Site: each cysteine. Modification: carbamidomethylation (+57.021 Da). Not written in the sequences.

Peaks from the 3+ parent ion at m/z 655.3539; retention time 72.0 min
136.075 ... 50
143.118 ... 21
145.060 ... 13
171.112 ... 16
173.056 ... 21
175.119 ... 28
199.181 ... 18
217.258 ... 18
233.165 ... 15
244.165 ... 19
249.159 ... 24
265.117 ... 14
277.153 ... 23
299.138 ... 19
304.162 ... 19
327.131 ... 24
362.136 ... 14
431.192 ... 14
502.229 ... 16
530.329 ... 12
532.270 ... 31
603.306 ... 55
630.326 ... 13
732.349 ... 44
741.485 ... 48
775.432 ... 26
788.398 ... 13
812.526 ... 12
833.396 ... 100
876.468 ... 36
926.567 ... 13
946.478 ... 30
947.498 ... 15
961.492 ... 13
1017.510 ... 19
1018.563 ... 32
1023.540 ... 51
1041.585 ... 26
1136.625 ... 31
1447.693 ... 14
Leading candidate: KFLKPGFEAITEAVEER - 99%
Mods: none
Theoretical neutral mass: 1963.0415 Da
Mass error: -0.8 ppm
Share of listed intensity explained: 41%
Backbone bonds with an ion: 10 of 16
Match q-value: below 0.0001
Protein: Fructose-bisphosphate aldolase (IGS65_008215, A0AAX1K1L9)
Position in protein: 267-283
Protein's organism: Streptococcus mutans
Precursor neutral mass: 1963.040 Da
Order not shown by the fragments: K1-L3, P5-E8, V14-E15
Annotated peaks:
136.075 ... 50 = ?
143.118 ... 21 = ?
145.060 ... 13 = ?
171.112 ... 16 = ?
173.056 ... 21 = ?
175.119 ... 28 = y1+
199.181 ... 18 = ?
217.258 ... 18 = ?
233.165 ... 15 = ?
244.165 ... 19 = ?
249.159 ... 24 = ?
265.117 ... 14 = ?
277.153 ... 23 = ?
299.138 ... 19 = ?
304.162 ... 19 = y2+
327.131 ... 24 = ?
362.136 ... 14 = ?
431.192 ... 14 = internal PGFE
502.229 ... 16 = internal PGFEA
530.329 ... 12 = ?
532.270 ... 31 = y4+
603.306 ... 55 = y5+
630.326 ... 13 = ?
732.349 ... 44 = y6+
741.485 ... 48 = ?
775.432 ... 26 = ?
788.398 ... 13 = y14++
812.526 ... 12 = ?
833.396 ... 100 = y7+
876.468 ... 36 = ?
926.567 ... 13 = ?
946.478 ... 30 = y8+
947.498 ... 15 = ?
961.492 ... 13 = ?
1017.510 ... 19 = y9+
1018.563 ... 32 = b9+
1023.540 ... 51 = ?
1041.585 ... 26 = ?
1136.625 ... 31 = ?
1447.693 ... 14 = y13+

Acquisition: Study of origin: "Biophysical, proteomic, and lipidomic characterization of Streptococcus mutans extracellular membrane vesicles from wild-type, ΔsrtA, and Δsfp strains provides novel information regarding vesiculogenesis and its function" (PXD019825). The specimen is from Streptococcus mutans serotype C. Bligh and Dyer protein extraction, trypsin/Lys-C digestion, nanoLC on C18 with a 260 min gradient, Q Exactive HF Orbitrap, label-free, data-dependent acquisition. Recorded for this sample: material: cytoplasmic membrane; medium: Terleckyj defined medium; genotype: wild type. Protein cleavage by trypsin. Spectra from Q Exactive HF.